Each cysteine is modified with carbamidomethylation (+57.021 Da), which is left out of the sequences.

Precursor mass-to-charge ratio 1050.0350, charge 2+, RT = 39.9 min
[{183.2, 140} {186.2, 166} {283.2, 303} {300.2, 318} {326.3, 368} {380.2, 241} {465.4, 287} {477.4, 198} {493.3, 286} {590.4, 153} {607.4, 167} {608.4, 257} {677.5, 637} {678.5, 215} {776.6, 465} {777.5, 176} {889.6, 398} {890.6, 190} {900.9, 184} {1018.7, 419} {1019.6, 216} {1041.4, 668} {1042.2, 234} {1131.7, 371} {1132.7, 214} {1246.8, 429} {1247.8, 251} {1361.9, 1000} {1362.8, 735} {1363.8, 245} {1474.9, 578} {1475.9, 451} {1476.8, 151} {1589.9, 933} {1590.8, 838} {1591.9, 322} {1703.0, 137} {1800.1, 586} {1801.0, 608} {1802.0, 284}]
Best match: QGNPIDIDDLEIVSLNTSR
Confidence in the match: secure, 99%
Lower-ranked matches: none found
PTMs: none | Formula: C88H147N25O34 | Intensity explained: 86% | Bond coverage: 14 of 18 | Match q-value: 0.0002 | Measured neutral mass: 2098.055 Da | Stretches of unproven order: Q1-G2, N16-R19
Assignments:
[{183.2, 140}(none) {186.2, 166}(b2) {283.2, 303}(b3-NH3) {300.2, 318}(b3) {326.3, 368}(none) {380.2, 241}(b4-NH3) {465.4, 287}(none) {477.4, 198}(y4) {493.3, 286}(b5-NH3) {590.4, 153}(y5) {607.4, 167}(b6-H2O) {608.4, 257}(b6-NH3) {677.5, 637}(y6) {678.5, 215}(y6 M+1) {776.6, 465}(y7) {777.5, 176}(y7 M+1) {889.6, 398}(y8) {890.6, 190}(y8 M+1) {900.9, 184}(y16 2+) {1018.7, 419}(y9) {1019.6, 216}(y9 M+1) {1041.4, 668}(prec-H2O 2+) {1042.2, 234}(none) {1131.7, 371}(y10) {1132.7, 214}(y10 M+1) {1246.8, 429}(y11) {1247.8, 251}(y11 M+1) {1361.9, 1000}(y12) {1362.8, 735}(y12 M+1) {1363.8, 245}(none) {1474.9, 578}(y13) {1475.9, 451}(y13 M+1) {1476.8, 151}(none) {1589.9, 933}(y14) {1590.8, 838}(y14 M+1) {1591.9, 322}(none) {1703.0, 137}(y15) {1800.1, 586}(y16) {1801.0, 608}(y16 M+1) {1802.0, 284}(none)]

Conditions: Recorded for this sample: organism: enrichment culture (Acetobacterium wieringae and Comamonas sp.); material: cells; medium: H2/bicarbonate minimal medium; treatment: isoprene; time: 10 days. Peptides were produced with trypsin as the protease. Fragmentation: HCD; instrument: Orbitrap Fusion Lumos. Fragment masses are of low resolution, good to about 0.5 m/z.